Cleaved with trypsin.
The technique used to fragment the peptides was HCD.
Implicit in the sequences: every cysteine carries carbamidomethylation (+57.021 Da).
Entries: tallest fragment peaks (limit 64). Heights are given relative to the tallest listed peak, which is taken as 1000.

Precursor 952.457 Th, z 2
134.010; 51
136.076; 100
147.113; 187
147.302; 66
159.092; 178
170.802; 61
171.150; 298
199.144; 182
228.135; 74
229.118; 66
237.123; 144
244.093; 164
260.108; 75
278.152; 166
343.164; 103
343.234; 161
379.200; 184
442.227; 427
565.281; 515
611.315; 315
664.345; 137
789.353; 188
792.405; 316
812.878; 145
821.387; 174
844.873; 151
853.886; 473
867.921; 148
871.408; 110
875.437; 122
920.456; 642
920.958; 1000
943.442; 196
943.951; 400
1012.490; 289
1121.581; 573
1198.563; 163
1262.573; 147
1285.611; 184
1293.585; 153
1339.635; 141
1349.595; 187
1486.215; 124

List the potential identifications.
#1 VVQDLSGEHM(+15.99)GAVWTMK 99%

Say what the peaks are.
147.11 (y1), 278.15 (y2), 379.20 (y3), 565.28 (y4), 664.35 (y5), 792.41 (y7), 1262.57 (y11), 1349.60 (y12), 789.35 (y14^2+), 199.14 (b2), 442.23 (b4), 1339.64 (b13), 875.44 (y8-64), 1198.56 (y11-64), 844.87 (y15-17^2+), 171.15 (a2), 920.46 (precursor-64^2+), 943.44 (precursor-18^2+), 943.95 (precursor-17^2+), 228.14 (int. VQ), 229.12 (int. DL), 244.09 (int. QD), 159.09 (imm. W), 920.96 (precursor-64^2+ M+1)

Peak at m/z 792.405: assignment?
Peak at m/z 792.405, assigned y7: the last 7 residues (GAVWTMK), charge 1+.